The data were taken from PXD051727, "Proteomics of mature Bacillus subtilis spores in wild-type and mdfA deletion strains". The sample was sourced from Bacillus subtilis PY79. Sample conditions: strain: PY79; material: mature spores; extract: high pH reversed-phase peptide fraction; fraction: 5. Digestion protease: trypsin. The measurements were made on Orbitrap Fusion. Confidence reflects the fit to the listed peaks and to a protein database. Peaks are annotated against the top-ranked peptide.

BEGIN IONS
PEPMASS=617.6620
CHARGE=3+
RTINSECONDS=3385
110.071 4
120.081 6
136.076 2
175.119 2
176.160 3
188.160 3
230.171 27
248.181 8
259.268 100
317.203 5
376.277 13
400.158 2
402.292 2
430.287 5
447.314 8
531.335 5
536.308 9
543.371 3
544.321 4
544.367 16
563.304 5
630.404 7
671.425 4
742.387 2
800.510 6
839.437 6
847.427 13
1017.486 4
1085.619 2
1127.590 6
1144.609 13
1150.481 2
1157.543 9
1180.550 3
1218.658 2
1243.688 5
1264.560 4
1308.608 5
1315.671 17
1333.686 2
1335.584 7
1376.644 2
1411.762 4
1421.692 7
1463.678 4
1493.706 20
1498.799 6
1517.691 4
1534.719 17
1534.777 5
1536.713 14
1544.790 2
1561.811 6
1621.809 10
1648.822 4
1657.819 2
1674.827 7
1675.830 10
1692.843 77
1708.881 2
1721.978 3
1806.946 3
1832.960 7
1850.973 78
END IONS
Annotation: parent = 1850.97; intact tag = 230.17; b10 = 1315.67; y1 = 376.28; y2 = 536.31; y10 = 1421.69; b2 = 430.29; b1 = 317.20; y11 = 1534.78; y9 = 1308.61; b4 = 671.43; y7 = 1017.49; b3 = 543.37; y8 = 1180.55; a2 = 402.29; imm. Y = 136.08
Peptide candidates:
  (+229.16)-SIIQYTGVSDC(+57.02)K(+229.16) plus a sodium ion in place of a proton (+21.982 Da), site not determined (prob. 0.40)